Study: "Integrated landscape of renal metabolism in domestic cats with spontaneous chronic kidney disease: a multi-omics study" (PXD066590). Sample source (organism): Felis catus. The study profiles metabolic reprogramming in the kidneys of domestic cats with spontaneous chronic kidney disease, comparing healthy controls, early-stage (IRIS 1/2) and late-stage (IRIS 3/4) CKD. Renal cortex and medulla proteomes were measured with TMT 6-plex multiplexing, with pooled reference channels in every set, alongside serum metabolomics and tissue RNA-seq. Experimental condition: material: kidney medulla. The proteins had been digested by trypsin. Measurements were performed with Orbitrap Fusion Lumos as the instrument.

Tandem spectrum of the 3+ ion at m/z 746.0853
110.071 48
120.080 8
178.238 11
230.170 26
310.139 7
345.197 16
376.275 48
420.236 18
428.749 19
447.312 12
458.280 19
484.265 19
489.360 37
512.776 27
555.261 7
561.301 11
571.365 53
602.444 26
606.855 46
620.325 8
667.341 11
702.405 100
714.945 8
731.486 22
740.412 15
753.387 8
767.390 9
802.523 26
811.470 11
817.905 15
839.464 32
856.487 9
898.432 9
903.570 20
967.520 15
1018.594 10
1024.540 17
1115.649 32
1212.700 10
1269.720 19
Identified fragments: y1 = 376.275 | y2 = 489.360 | y3 = 602.444 | y4 = 731.486 | y5 = 802.523 | y6 = 903.570 | y7 = 1018.594 | y8 = 1115.649 | y9 = 1212.700 | y9^2+ = 606.855 | y10 = 1269.720 | b1 = 345.197 | b2 = 458.280 | b3 = 571.365 | b4 = 702.405 | b5 = 839.464 | b5^2+ = 420.236 | b6 = 967.520 | b6^2+ = 484.265 | b7 = 1024.540 | b7^2+ = 512.776 | b8^2+ = 561.301 | b10^2+ = 667.341 | b12^2+ = 753.387 | b13^2+ = 817.905 | a5 = 811.470 | precursor-NH3^3+ = 740.412 | internal PPD = 310.139 | imm. H = 110.071 | tag ion = 230.170
Rank 1: [+229.1629]-DLLMHQGPPDTAEIIK[+229.1629] - almost certain
Elemental formula: C94[13C]8H168N22[15N]2O29S; Error: +0.1 ppm; Protein match: Alpha-ketoglutarate dehydrogenase subunit 4 (KGD4, A0ABI7XYJ1); Protein's organism: Felis catus; Neutral mass: 2235.234 Da; Order not shown by the fragments: none